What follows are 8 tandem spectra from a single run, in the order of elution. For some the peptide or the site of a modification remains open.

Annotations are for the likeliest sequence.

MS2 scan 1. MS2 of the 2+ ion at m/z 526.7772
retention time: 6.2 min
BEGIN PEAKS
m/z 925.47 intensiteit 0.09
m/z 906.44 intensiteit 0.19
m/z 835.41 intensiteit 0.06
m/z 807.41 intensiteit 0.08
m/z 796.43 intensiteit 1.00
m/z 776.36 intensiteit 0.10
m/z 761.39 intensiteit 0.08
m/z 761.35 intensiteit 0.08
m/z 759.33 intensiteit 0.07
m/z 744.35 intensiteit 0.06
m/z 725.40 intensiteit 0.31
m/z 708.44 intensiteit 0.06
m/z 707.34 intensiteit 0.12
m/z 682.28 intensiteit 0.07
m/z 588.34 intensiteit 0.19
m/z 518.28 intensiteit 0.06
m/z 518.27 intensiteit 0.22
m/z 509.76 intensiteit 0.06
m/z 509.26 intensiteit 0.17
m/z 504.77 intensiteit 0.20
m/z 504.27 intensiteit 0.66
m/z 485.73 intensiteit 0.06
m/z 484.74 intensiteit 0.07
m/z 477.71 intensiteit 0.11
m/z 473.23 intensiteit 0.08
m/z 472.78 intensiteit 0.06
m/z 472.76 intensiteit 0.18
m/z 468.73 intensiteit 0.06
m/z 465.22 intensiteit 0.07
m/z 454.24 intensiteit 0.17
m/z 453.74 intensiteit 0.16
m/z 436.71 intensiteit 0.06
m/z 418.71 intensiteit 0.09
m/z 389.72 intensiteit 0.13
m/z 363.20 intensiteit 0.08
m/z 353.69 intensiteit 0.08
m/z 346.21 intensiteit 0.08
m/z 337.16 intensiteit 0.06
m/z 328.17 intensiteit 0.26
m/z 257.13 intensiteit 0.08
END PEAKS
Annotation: y8 (796.43) | y7 (725.40) | b3 (328.17) | p-NH3++ (518.27) | y6 (588.34) | b9 (906.44) | y9-NH3++ (454.24) | y9-H2O++ (453.74) | y8-H2O++ (389.72) | b6 (707.34) | b2 (257.13) | y4 (346.21) | b7-NH3 (761.35) | y7++ (363.20) | a8 (807.41) | b4 (465.22) | b8 (835.41)
Peptide call: (+57.02)-AQAHIEAGAK (likely, 65%); alternatively none of these (unlikely, 35%)

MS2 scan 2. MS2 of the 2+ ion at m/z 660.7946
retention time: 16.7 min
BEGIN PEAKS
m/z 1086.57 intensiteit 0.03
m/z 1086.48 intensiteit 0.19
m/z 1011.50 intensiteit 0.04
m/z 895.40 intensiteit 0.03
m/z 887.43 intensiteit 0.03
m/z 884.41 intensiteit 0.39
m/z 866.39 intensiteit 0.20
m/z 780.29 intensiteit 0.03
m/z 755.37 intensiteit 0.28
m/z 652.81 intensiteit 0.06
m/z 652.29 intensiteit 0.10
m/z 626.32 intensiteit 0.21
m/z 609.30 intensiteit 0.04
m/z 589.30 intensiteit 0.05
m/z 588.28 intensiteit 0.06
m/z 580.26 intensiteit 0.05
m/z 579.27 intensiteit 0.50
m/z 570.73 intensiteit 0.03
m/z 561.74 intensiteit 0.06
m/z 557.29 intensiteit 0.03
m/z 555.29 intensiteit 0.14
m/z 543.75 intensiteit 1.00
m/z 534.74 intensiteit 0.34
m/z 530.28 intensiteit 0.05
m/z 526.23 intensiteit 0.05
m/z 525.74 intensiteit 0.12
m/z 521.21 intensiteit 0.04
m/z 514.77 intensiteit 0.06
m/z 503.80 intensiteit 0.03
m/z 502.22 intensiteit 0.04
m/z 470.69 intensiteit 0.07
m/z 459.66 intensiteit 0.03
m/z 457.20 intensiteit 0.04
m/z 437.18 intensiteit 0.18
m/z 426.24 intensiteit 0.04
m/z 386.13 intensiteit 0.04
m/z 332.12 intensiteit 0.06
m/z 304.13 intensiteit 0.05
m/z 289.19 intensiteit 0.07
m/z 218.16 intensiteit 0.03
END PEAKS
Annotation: y9++ (543.75) | y10++ (579.27) | y8 (884.41) | y9-H2O++ (534.74) | y7 (755.37) | y6 (626.32) | y8-H2O (866.39) | y9 (1086.48) | b3 (437.18) | y5 (555.29) | p-NH3++ (652.29) | y3 (289.19) | int W(+15.99)E (332.12) | int W(+15.99)E-CO (304.13) | y6-NH3 (609.30) | y4 (426.24)
Peptide call: YAW(+15.99)EEAEHAAK (probable, 90%)

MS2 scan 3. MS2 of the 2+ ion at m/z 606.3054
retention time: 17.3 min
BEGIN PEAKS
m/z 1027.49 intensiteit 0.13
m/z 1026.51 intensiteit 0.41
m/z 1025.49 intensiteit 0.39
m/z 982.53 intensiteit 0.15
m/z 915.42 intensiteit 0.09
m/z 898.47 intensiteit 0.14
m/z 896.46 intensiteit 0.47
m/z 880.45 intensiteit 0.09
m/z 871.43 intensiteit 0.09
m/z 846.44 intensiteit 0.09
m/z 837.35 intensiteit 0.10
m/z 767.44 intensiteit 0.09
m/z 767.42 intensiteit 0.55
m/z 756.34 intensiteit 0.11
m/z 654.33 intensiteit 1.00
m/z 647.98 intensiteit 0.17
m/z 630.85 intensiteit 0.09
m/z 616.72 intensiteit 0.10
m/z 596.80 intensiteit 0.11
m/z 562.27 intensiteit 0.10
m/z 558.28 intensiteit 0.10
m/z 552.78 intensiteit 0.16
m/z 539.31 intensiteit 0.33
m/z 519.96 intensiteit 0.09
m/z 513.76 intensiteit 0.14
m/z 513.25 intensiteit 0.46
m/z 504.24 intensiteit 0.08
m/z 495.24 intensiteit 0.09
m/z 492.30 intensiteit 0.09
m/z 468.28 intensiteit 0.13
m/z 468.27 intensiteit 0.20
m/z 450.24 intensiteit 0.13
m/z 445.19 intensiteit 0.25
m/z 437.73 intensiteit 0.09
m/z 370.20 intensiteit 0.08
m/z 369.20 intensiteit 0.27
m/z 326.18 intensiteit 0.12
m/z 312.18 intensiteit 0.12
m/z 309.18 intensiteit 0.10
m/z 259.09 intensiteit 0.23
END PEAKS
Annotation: y6 (654.33) | y7 (767.42) | y8 (896.46) | y5 (539.31) | y3 (369.20) | b4 (445.19) | y4 (468.27) | y2 (312.18) | b5 (558.28)
Peptide call: SLDEIN(+0.98)AVGHR (confident, 99%)

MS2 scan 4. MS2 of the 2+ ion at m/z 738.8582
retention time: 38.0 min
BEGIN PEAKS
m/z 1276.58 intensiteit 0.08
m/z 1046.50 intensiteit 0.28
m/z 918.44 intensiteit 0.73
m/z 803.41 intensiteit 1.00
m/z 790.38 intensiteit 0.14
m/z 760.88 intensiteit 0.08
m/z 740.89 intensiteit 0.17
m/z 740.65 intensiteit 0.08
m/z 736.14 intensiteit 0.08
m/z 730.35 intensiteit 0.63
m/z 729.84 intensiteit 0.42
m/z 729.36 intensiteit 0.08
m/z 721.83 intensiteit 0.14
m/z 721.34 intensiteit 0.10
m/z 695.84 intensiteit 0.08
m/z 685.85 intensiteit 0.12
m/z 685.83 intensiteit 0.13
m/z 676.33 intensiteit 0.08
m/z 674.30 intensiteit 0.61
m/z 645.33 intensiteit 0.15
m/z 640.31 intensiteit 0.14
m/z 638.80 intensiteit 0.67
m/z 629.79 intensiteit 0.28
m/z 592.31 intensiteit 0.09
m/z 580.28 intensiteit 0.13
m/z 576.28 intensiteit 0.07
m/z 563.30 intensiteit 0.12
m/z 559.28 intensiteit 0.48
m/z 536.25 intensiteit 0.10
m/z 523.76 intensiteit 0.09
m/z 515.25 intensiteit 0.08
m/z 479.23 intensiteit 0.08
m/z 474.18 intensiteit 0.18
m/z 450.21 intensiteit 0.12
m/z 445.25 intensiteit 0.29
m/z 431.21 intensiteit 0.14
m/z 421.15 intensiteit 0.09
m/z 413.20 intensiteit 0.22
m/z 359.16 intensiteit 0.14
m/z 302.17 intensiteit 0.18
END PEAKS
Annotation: y7 (803.41) | b8 (918.44) | y11++ (638.80) | p-NH3++ (730.35) | b6 (674.30) | b5 (559.28) | p-H2O++ (729.84) | y4 (445.25) | y9 (1046.50) | y11-H2O++ (629.79) | b4-H2O (413.20) | b3 (302.17) | int TEQD (474.18) | int TEQ (359.16) | b4 (431.21) | y9++ (523.76) | y11 (1276.58) | y9-NH3++ (515.25)
Peptide call: SLTEQDPFNNVGR (confident, 99%)

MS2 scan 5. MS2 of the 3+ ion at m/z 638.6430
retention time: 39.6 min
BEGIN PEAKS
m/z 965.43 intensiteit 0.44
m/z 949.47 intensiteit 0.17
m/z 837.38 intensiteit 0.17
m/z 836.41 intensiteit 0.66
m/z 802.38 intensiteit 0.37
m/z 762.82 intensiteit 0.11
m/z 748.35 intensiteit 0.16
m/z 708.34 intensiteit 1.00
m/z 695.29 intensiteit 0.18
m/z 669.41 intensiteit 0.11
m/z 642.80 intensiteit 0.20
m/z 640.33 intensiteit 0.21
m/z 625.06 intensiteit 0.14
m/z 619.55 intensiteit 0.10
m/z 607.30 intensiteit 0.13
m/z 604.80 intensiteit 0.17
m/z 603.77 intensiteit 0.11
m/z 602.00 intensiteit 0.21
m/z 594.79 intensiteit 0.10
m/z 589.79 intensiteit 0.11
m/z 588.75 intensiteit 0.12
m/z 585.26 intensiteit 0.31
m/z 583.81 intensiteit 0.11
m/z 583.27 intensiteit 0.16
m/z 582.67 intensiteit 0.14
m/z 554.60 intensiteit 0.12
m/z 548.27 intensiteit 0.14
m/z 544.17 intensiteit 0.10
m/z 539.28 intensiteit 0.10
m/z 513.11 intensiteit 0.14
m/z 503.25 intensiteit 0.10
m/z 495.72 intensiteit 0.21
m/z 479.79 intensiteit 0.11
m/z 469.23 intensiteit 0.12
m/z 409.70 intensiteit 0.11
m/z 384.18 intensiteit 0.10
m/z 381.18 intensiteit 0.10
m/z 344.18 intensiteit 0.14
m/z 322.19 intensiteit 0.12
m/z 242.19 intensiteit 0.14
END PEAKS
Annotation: y6 (708.34) | y7 (836.41) | b7 (965.43) | b6 (802.38) | y8 (949.47) | b5++ (344.18) | y9-NH3++ (548.27) | b2 (242.19) | y2 (322.19) | y7-H2O++ (409.70) | b9-H2O++ (594.79)
Peptide call: IKQDW(+15.99)DYLQASNNFR (likely, 70%); alternatively none of these (unlikely, 30%)

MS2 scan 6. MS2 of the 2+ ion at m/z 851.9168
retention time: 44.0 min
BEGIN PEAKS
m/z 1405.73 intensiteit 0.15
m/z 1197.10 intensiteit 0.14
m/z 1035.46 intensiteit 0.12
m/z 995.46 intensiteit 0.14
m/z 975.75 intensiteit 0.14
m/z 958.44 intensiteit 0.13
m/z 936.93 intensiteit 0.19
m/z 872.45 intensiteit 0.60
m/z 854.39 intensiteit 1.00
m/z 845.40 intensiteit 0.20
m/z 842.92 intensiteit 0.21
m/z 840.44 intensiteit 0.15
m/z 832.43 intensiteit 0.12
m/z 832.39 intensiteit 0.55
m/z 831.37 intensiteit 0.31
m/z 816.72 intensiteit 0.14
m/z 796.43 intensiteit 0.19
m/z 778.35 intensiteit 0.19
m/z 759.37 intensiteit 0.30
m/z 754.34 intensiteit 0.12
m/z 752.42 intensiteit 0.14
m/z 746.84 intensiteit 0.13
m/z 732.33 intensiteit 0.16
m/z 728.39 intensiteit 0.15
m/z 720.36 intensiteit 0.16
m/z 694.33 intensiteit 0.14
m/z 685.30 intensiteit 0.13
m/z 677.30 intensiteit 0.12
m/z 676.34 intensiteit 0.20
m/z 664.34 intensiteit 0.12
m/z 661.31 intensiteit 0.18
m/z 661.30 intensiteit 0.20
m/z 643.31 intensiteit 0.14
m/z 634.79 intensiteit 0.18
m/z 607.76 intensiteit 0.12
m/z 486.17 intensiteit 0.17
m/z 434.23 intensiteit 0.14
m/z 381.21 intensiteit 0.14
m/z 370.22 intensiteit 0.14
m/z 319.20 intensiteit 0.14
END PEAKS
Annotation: b8 (872.45) | y8 (831.37) | b7 (759.37) | p-H2O++ (842.92) | y3 (319.20) | y4 (434.23) | y13-NH3++ (694.33)
Peptide call: PSNVDFVIPANDDATK (possible, 40%); alternatively none of these (possible, 60%)

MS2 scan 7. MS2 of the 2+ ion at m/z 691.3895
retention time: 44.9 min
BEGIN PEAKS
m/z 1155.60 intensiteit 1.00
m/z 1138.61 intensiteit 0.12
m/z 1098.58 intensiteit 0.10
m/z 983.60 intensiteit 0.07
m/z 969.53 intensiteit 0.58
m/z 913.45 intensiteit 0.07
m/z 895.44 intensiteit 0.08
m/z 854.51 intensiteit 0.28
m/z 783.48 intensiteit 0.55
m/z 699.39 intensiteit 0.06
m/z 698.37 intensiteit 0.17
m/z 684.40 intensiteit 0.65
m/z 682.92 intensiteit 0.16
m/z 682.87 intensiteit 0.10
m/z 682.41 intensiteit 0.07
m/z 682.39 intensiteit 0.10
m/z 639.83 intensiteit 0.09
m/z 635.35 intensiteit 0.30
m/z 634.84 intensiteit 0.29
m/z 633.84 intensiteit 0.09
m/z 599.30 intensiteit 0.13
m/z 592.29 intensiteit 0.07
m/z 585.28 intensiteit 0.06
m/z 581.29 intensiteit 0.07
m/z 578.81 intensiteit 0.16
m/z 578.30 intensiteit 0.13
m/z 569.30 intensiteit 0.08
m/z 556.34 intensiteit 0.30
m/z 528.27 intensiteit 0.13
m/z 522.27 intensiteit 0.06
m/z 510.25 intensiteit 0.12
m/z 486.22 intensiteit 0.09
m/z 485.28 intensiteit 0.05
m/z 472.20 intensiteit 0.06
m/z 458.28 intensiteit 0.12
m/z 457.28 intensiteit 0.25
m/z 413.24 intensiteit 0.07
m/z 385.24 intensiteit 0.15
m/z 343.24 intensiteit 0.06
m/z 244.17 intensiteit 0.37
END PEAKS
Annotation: -
Peptide call: not identified

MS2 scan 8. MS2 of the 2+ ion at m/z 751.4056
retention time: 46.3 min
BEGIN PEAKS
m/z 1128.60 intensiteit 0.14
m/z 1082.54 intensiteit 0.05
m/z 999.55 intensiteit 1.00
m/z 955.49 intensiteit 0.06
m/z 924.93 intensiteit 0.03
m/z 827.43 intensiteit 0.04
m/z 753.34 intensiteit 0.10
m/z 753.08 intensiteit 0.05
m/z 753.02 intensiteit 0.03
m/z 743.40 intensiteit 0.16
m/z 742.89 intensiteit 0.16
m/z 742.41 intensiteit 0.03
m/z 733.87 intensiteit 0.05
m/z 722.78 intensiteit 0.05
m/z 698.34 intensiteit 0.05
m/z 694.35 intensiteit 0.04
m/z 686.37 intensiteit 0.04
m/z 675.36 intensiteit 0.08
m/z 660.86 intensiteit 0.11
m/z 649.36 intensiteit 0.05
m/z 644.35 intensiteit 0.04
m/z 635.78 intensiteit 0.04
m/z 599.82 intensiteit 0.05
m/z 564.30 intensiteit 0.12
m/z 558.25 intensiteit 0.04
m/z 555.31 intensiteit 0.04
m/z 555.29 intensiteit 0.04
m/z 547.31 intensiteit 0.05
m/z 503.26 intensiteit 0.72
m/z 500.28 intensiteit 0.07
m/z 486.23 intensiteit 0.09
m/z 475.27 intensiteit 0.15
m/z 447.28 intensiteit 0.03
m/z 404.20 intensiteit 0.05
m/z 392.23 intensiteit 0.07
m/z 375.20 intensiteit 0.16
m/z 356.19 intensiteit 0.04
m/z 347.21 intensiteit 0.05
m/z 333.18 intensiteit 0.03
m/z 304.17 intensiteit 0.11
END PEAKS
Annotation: y9 (999.55) | b5 (503.26) | b4 (375.20) | p-NH3++ (742.89) | a5 (475.27) | y10++ (564.30) | b3 (304.17) | b5-NH3 (486.23) | y6 (675.36) | y9++ (500.28) | b9 (955.49) | y5 (547.31) | a4 (347.21) | y12++ (649.36) | y11++ (599.82) | y10-H2O++ (555.29) | int NIQ (356.19) | b8 (827.43) | y3 (333.18) | p-H2O++ (742.41)
Peptide call: FGVAQPNIQTLEGK (likely, 75%); alternatively none of these (unlikely, 25%)

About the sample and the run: Digestion protease: trypsin. The data come from timsTOF Pro.